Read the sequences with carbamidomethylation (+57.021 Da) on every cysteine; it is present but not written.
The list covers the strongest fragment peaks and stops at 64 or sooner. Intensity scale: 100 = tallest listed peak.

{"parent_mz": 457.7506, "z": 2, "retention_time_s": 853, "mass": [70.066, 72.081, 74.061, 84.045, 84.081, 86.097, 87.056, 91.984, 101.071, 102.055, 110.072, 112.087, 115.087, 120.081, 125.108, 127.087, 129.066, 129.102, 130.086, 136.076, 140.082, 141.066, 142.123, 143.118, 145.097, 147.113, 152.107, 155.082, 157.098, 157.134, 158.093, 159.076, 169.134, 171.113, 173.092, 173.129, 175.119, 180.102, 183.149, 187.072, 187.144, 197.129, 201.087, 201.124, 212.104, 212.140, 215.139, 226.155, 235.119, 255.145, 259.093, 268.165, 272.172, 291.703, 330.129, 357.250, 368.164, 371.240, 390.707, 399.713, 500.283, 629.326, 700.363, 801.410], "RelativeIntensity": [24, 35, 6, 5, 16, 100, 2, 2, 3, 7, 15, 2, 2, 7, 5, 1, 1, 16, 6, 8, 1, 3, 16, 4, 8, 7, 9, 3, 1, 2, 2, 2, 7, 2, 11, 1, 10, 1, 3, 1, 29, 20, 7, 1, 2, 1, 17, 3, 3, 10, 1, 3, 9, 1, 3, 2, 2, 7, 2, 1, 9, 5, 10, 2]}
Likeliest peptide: LTAEEVPR
Confidence: 99%
Alternatives: none
PTMs: none | Chemical formula: C39H67N11O14 | Calculated mass: 913.4869 Da | Backbone bonds with an ion: 7 of 7 | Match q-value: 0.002 | Measured neutral mass: 913.487 Da | Termini: one end was not made by the enzyme | Residues the ladder does not order: none
Peak identities: {"175.119": "y1", "272.172": "y2", "371.240": "y3", "500.283": "y4", "629.326": "y5", "700.363": "y6", "801.410": "y7", "215.139": "b2", "158.093": "y1-NH3", "255.145": "y2-NH3", "197.129": "b2-H2O", "268.165": "b3-H2O", "187.144": "a2", "145.097": "TA-CO internal", "155.082": "TA-H2O internal", "173.092": "TA internal", "201.087": "AE internal", "259.093": "EE internal", "330.129": "AEE internal", "70.066": "immonium P", "72.081": "immonium V", "74.061": "immonium T", "84.045": "immonium E-H2O", "86.097": "immonium L/I", "102.055": "immonium E", "112.087": "immonium R-NH3"}

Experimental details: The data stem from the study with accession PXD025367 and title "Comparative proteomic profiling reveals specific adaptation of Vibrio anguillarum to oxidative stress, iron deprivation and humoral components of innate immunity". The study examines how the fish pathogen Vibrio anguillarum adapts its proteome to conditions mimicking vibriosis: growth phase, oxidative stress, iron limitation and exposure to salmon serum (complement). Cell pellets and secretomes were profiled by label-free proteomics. Experimental condition: organism: Vibrio anguillarum. Proteolytic enzyme: trypsin. Acquisition details: instrument Q Exactive, fragmentation HCD.